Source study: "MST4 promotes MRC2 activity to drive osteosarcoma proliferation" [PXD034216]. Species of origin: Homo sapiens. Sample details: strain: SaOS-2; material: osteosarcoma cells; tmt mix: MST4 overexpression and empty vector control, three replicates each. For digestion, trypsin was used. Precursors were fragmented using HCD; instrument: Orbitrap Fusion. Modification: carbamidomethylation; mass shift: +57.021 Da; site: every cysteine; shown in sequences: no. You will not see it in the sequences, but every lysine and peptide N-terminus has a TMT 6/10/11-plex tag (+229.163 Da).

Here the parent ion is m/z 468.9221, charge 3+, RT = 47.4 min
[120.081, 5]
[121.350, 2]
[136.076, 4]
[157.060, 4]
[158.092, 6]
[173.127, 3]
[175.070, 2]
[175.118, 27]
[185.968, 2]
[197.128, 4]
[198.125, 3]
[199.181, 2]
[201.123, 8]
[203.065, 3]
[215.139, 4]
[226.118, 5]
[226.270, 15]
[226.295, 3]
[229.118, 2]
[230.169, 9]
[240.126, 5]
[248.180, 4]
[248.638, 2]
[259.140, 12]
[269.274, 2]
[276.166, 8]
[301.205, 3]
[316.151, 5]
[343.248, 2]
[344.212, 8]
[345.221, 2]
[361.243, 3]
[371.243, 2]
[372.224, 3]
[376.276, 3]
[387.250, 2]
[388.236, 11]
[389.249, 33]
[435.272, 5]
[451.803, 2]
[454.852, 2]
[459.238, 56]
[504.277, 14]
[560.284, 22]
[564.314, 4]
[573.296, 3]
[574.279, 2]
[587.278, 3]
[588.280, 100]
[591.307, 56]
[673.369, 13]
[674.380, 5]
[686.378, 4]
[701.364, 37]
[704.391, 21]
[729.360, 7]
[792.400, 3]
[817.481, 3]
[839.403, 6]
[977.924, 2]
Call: NDELLSDLTR (confidence 99%)
Formula: C56[13C]4H102N15[15N]O22
Monoisotopic mass: 1403.7459 Da
Precursor mass error: -1.0 ppm
Share of listed intensity explained: 80%
Backbone bonds with an ion: 9 of 9
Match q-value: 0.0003
Source protein: Pleckstrin homology-like domain family B member 2 (PHLDB2, Q86SQ0)
Protein positions: 540-549
Organism: Homo sapiens
Order not fixed by the main ion series: none
Identified fragments: 175.12 [y1] | 276.17 [y2] | 389.25 [y3] | 504.28 [y4] | 591.31 [y5] | 704.39 [y6] | 817.48 [y7] | 344.21 [b1] | 459.24 [b2] | 588.28 [b3] | 701.36 [b4] | 158.09 [y1-NH3] | 259.14 [y2-NH3] | 371.24 [y3-H2O] | 372.22 [y3-NH3] | 573.30 [y5-H2O] | 574.28 [y5-NH3] | 686.38 [y6-H2O] | 560.28 [a3] | 673.37 [a4] | 173.13 [int. LS-CO] | 175.07 [int. SD-CO] | 197.13 [int. LT-H2O] | 201.12 [int. LS] | 203.07 [int. SD] | 215.14 [int. LT] | 229.12 [int. DL] | 316.15 [int. LSD] | 230.17 [cleaved tag]